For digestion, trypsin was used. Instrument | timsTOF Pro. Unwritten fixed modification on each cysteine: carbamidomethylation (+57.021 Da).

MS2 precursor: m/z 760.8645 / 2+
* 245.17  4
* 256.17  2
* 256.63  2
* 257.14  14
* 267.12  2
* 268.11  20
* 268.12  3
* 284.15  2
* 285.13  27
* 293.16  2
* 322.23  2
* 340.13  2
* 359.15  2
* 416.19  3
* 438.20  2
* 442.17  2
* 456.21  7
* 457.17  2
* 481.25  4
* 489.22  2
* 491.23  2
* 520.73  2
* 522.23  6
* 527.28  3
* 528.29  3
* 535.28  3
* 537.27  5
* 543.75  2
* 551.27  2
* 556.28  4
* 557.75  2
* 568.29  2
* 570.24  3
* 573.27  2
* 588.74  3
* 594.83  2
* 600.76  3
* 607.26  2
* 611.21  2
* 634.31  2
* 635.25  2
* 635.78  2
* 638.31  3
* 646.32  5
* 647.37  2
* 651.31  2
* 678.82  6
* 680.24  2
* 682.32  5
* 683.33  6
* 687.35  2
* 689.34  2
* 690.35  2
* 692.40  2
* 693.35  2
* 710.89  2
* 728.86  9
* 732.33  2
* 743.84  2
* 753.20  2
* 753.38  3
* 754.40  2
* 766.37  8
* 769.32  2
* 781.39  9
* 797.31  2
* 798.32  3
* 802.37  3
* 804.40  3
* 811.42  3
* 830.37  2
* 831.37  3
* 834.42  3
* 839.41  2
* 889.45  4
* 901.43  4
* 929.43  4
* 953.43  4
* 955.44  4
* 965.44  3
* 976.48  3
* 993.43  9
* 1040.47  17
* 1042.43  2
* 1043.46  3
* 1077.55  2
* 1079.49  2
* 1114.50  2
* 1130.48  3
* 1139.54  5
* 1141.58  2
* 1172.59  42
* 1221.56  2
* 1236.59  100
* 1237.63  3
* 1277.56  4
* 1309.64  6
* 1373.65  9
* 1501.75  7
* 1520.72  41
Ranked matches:
* FHPVSGDVM[Oxidation]GAYPK - firm, 99%
Chemical formula: C69H101N17O20S | Calculated mass: 1519.7130 Da | Error: +1.0 ppm | Cleavages seen: 11 of 13 | Protein: Hemopexin (hpxb, A0A6P6JKY0) | Observed mass: 1519.714 Da
Peak annotations: 257.14 a2, 267.12 b2-H2O, 285.13 b2, 456.21 PVSGD internal, 481.25 b4, 520.73 y10^2+, 522.23 b10^2+, 535.28 y5, 557.75 b11^2+, 568.29 b5, 678.82 y13-NH3^2+, 682.32 y6, 728.86 prec-CH4SO^2+, 781.39 y7, 839.41 b8, 953.43 y9, 1040.47 y10, 1043.46 b10, 1114.50 b11, 1139.54 y11, 1172.59 y12-CH4SO, 1236.59 y12, 1277.56 b12, 1309.64 y13-CH4SO, 1373.65 y13, 1520.72 prec